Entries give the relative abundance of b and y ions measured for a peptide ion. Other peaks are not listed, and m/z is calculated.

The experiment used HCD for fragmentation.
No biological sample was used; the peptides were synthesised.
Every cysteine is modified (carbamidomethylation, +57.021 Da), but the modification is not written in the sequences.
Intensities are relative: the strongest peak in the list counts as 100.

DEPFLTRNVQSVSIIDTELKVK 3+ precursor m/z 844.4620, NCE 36
147.113, int 90 "y(1)"
245.077, int 97 "b(2)"
246.181, int 31 "y(2)"
342.130, int 25 "b(3)"
359.229, int 7 "y(6)^2"
374.276, int 47 "y(3)"
416.742, int 7 "y(7)^2"
473.284, int 21 "y(8)^2"
487.241, int 9 "b(8)^2"
487.360, int 40 "y(4)"
489.198, int 16 "b(4)"
536.775, int 10 "b(9)^2"
573.342, int 9 "y(10)^2"
600.804, int 12 "b(10)^2"
602.282, int 9 "b(5)"
616.403, int 13 "y(5)"
644.320, int 10 "b(11)^2"
717.451, int 63 "y(6)"
832.477, int 99 "y(7)"
945.562, int 100 "y(8)"
965.552, int 25 "y(17)^2"
973.474, int 16 "b(8)"
1022.094, int 30 "y(18)^2"
1058.646, int 31 "y(9)"
1072.542, int 21 "b(9)"
1095.628, int 17 "y(19)^2"
1144.155, int 38 "y(20)^2"
1145.678, int 76 "y(10)"
1200.601, int 21 "b(10)"
1331.778, int 12 "y(12)"

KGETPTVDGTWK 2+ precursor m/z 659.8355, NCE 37
147.113, int 72 "y(1)"
186.124, int 21 "b(2)"
315.166, int 27 "b(3)"
333.192, int 78 "y(2)"
353.182, int 6 "y(6)^2"
414.709, int 2 "b(8)^2"
416.214, int 37 "b(4)"
434.240, int 18 "y(3)"
452.232, int 13 "y(8)^2"
491.261, int 100 "y(4)"
493.743, int 1 "b(10)^2"
513.267, int 4 "b(5)"
567.277, int 9 "y(10)^2"
606.288, int 47 "y(5)"
614.314, int 10 "b(6)"
705.357, int 22 "y(6)"
713.383, int 16 "b(7)"
806.404, int 16 "y(7)"
828.410, int 20 "b(8)"
885.431, int 28 "b(9)"
903.457, int 96 "y(8)"
986.479, int 26 "b(10)"
1004.505, int 20 "y(9)"
1133.547, int 7 "y(10)"
1172.558, int 11 "b(11)"
1190.569, int 28 "y(11)"

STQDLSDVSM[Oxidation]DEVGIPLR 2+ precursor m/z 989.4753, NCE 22
175.119, int 3 "y(1)"
288.203, int 1 "y(2)"
317.146, int 1 "b(3)"
385.256, int 100 "y(3)"
432.173, int 6 "b(4)"
498.340, int 4 "y(4)"
545.257, int 9 "b(5)"
555.361, int 21 "y(5)"
632.289, int 4 "b(6)"
654.430, int 5 "y(6)"
747.316, int 4 "b(7)"
773.893, int 1 "y(14)^2"
783.472, int 2 "y(7)"
846.384, int 13 "b(8)"
895.435, int 7 "y(16)^2"
898.499, int 4 "y(8)"
933.416, int 2 "b(9)"
945.959, int 1 "y(17)^2"
1045.535, int 5 "y(9)"
1080.451, int 1 "b(10)"
1132.567, int 33 "y(10)"
1195.478, int 2 "b(11)"
1231.635, int 6 "y(11)"
1324.521, int 3 "b(12)"
1346.662, int 9 "y(12)"
1423.589, int 9 "b(13)"
1433.694, int 16 "y(13)"
1480.611, int 2 "b(14)"
1546.778, int 2 "y(14)"
1593.695, int 28 "b(15)"
1661.805, int 2 "y(15)"
1803.832, int 1 "b(17)"

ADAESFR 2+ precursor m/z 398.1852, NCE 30
175.119, int 24 "y(1)"
187.071, int 41 "b(2)"
258.108, int 5 "b(3)"
322.187, int 6 "y(2)"
409.219, int 67 "y(3)"
538.262, int 43 "y(4)"
609.299, int 100 "y(5)"
724.326, int 42 "y(6)"

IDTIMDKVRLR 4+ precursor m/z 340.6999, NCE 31
175.119, int 9 "y(1)"
222.656, int 1 "y(3)^2"
224.494, int 1 "y(5)^3"
229.118, int 3 "b(2)"
272.190, int 2 "y(4)^2"
288.203, int 3 "y(2)"
306.517, int 1 "y(7)^3"
330.166, int 2 "b(3)"
336.237, int 50 "y(5)^2"
344.211, int 2 "y(8)^3"
377.894, int 1 "y(9)^3"
393.751, int 24 "y(6)^2"
395.894, int 1 "b(10)^3"
416.236, int 1 "y(10)^3"
444.304, int 1 "y(3)"
459.271, int 100 "y(7)^2"
515.813, int 54 "y(8)^2"
543.373, int 2 "y(4)"
566.337, int 4 "y(9)^2"
671.468, int 1 "y(5)"
786.494, int 1 "y(6)"
917.535, int 1 "y(7)"

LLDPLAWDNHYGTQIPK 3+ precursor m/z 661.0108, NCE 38
147.113, int 18 "y(1)"
227.175, int 26 "b(2)"
244.166, int 100 "y(2)"
342.202, int 10 "b(3)"
357.250, int 6 "y(3)"
472.253, int 1 "y(8)^2"
529.275, int 1 "y(9)^2"
586.788, int 5 "y(10)^2"
643.377, int 9 "y(6)"
679.828, int 4 "y(11)^2"
715.347, int 6 "y(12)^2"
771.889, int 2 "y(13)^2"
806.441, int 11 "y(7)"
820.415, int 1 "y(14)^2"
943.500, int 4 "y(8)"
1057.542, int 2 "y(9)"
1172.569, int 5 "y(10)"
1358.649, int 4 "y(11)"

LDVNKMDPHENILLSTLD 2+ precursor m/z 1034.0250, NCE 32
229.118, int 11 "b(2)"
247.129, int 18 "y(2)"
442.230, int 12 "b(4)"
590.277, int 10 "b(10)^2"
647.298, int 56 "b(11)^2"
703.840, int 70 "b(12)^2"
760.382, int 42 "b(13)^2"
816.392, int 100 "b(7)"
816.924, int 26 "b(14)^2"
860.440, int 10 "b(15)^2"
1179.546, int 11 "b(10)"
1251.658, int 27 "y(11)"
1406.673, int 11 "b(12)"
1519.757, int 12 "b(13)"

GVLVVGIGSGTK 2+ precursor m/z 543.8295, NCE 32
147.113, int 2 "y(1)"
157.097, int 19 "b(2)"
248.160, int 2 "y(2)"
270.181, int 75 "b(3)"
281.663, int 1 "y(6)^2"
305.182, int 6 "y(3)"
359.708, int 2 "y(8)^2"
369.250, int 27 "b(4)"
392.214, int 8 "y(4)"
409.243, int 1 "y(9)^2"
449.235, int 23 "y(5)"
465.785, int 1 "y(10)^2"
468.318, int 3 "b(5)"
525.340, int 1 "b(6)"
562.320, int 11 "y(6)"
619.341, int 81 "y(7)"
638.424, int 1 "b(7)"
695.445, int 1 "b(8)"
718.409, int 100 "y(8)"
817.478, int 36 "y(9)"
930.562, int 14 "y(10)"

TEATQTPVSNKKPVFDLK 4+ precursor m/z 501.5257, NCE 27
147.113, int 7 "y(1)"
231.098, int 33 "b(2)"
260.197, int 32 "y(2)"
302.135, int 8 "b(3)"
359.710, int 3 "y(6)^2"
403.182, int 6 "b(4)"
457.938, int 21 "y(12)^3"
491.621, int 4 "y(13)^3"
522.292, int 4 "y(4)"
531.241, int 11 "b(5)"
534.307, int 2 "y(14)^3"
567.989, int 3 "y(15)^3"
588.343, int 15 "y(10)^2"
591.668, int 13 "y(16)^3"
632.289, int 4 "b(6)"
637.877, int 9 "y(11)^2"
686.403, int 100 "y(12)^2"
718.413, int 12 "y(6)"
736.927, int 17 "y(13)^2"
800.956, int 7 "y(14)^2"
846.508, int 2 "y(7)"
1175.678, int 2 "y(10)"

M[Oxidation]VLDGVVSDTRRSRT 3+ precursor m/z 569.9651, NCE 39
120.066, int 7 "y(1)"
247.111, int 100 "b(2)"
260.154, int 2 "y(4)^2"
276.167, int 7 "y(2)"
338.204, int 19 "y(5)^2"
360.195, int 40 "b(3)"
363.199, int 13 "y(3)"
388.728, int 57 "y(6)^2"
446.241, int 2 "y(7)^2"
475.222, int 2 "b(4)"
489.757, int 7 "y(8)^2"
519.300, int 8 "y(4)"
539.292, int 14 "y(9)^2"
588.826, int 4 "y(10)^2"
617.337, int 37 "y(11)^2"
631.312, int 2 "b(6)"
674.850, int 28 "y(12)^2"
731.392, int 27 "y(13)^2"
780.926, int 4 "y(14)^2"

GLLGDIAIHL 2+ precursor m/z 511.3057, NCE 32
132.102, int 1 "y(1)"
171.113, int 40 "b(2)"
269.161, int 100 "y(2)"
284.197, int 7 "b(3)"
341.218, int 2 "b(4)"
382.245, int 18 "y(3)"
426.253, int 5 "y(8)^2"
445.758, int 1 "b(9)^2"
453.282, int 21 "y(4)"
456.245, int 2 "b(5)"
566.366, int 20 "y(5)"
569.329, int 1 "b(6)"
681.393, int 16 "y(6)"
738.414, int 77 "y(7)"
851.499, int 29 "y(8)"